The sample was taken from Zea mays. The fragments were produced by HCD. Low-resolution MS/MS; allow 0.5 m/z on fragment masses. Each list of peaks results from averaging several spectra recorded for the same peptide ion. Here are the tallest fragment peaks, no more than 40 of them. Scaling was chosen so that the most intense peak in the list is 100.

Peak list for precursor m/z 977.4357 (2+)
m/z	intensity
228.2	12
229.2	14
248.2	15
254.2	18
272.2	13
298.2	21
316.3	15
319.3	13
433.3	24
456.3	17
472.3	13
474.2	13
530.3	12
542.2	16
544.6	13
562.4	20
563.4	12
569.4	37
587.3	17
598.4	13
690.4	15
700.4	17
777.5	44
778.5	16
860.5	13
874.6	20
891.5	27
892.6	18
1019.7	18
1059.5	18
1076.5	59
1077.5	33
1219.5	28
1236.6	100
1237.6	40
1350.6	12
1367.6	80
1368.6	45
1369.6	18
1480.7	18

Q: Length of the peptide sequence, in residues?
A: Length: 18 residues.

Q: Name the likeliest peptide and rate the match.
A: GTLDSLMC[+57.0215]GQNSQENATK
Confidence: 99%
Alternatives: none close

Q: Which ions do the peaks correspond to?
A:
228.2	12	?
229.2	14	?
248.2	15	y(2)
254.2	18	b(3)-18
272.2	13	b(3)
298.2	21	?
316.3	15	?
319.3	13	y(3)
433.3	24	y(4)
456.3	17	b(5)-18
472.3	13	?
474.2	13	b(5)
530.3	12	?
542.2	16	?
544.6	13	?
562.4	20	y(5)
563.4	12	?
569.4	37	b(6)-18
587.3	17	b(6)
598.4	13	?
690.4	15	y(6)
700.4	17	b(7)-18
777.5	44	y(7)
778.5	16	y(7) M+1
860.5	13	b(8)-18
874.6	20	?
891.5	27	y(8)
892.6	18	y(8) M+1
1019.7	18	y(9)
1059.5	18	y(10)-17
1076.5	59	y(10)
1077.5	33	y(10) M+1
1219.5	28	y(11)-17
1236.6	100	y(11)
1237.6	40	y(11) M+1
1350.6	12	y(12)-17
1367.6	80	y(12)
1368.6	45	y(12) M+1
1369.6	18	?
1480.7	18	y(13)

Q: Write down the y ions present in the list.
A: y2, y3, y4, y5, y6, y7, y8, y9, y10, y11, y12 and y13.

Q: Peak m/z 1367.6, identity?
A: The peak at m/z 1367.6 is the ion y(12), which here means the last 12 residues (MCGQNSQENATK), charge 1+.